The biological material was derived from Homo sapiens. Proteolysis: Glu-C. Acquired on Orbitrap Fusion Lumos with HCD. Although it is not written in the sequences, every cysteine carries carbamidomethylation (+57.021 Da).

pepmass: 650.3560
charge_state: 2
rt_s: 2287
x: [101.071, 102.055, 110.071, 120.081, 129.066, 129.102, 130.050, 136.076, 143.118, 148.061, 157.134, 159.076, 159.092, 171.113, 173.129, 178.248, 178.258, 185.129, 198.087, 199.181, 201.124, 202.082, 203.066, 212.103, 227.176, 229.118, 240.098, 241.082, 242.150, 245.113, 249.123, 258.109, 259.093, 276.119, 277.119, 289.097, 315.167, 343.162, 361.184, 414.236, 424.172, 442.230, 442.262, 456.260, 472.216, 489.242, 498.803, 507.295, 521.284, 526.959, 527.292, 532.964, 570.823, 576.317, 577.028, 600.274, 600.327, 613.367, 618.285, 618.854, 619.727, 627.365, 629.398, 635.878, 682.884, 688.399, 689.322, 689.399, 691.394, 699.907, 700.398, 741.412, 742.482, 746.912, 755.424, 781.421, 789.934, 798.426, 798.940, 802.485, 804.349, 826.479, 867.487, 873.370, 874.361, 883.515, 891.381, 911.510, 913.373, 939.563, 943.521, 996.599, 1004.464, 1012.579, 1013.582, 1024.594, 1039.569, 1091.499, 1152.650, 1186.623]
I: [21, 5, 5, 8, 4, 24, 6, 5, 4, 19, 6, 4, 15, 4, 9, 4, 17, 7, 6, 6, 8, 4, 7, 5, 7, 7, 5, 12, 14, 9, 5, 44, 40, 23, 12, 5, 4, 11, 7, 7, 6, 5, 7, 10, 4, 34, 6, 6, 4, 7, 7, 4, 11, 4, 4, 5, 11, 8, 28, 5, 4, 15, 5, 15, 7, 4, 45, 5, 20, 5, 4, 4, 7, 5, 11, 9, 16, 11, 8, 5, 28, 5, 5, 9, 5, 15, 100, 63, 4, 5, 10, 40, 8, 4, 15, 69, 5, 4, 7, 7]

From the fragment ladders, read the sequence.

Precursor (2+) at m/z 650.3560: neutral mass 1298.697 Da.

Start at 19.018 (water plus a proton) and follow the y series from the C-terminus:
y1 148.061: +129.043 = E
y2 276.119: +128.058 = Q
y ion 943.521: +667.402 = an unread stretch
y ion 1186.623: +243.102 = a mass that would fit D + K, or D + Q, or E + N, or G + W
From the end of the y ladder to the whole peptide (MH+): 113.08 = L/I

The b ions, taken from the N-terminus, build up from a proton (1.007):
b2 171.113: +170.106 = a mass that would fit A + V, or G + L/I
b ion 600.327: +429.214 = an unread stretch
b ion 798.426: +198.099 = a mass that would fit P + T
b ion 911.510: +113.084 = L/I
b ion 1024.594: +113.084 = L/I
b ion 1152.650: +128.056 = Q
Step from the final b ion to the whole peptide (MH+ - H2O): 129.04 = E

The complement of y 1186.623 lies 57.02 from b 171.113: G
The complement of y 943.521 lies 186.08 from b 171.113: W
The complement of y 943.521 lies 243.14 from b 600.327: a mass that would fit D + K, or R + S

The steps fix LGW[243.14 Da][198.099 Da]LLQE, where a mass stands for residues that they leave open. I and L are not distinguished.

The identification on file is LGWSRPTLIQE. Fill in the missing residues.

The gap of 243.14 is SR, calculated 243.133.
The gap of 198.099 is PT, calculated 198.100.
Its calculated mass is 1298.698 Da, and the precursor gives 1298.697.

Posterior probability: 0.99
Annotated peaks:
mz,ion
1024.594,b_9+
911.510,b_8+
258.109,y_2-H2O+
996.599,a_9+
259.093,y_2-NH3+
276.119,y_2+
101.071,Q immonium
148.061,y_1+
159.092,W immonium
883.515,a_8+
798.426,b_7+
600.327,b_5+
456.260,b_8++
943.521,y_8+
1152.650,b_10+
1186.623,y_10+
130.050,y_1-H2O+
102.055,E immonium
171.113,b_2+
143.118,a_2+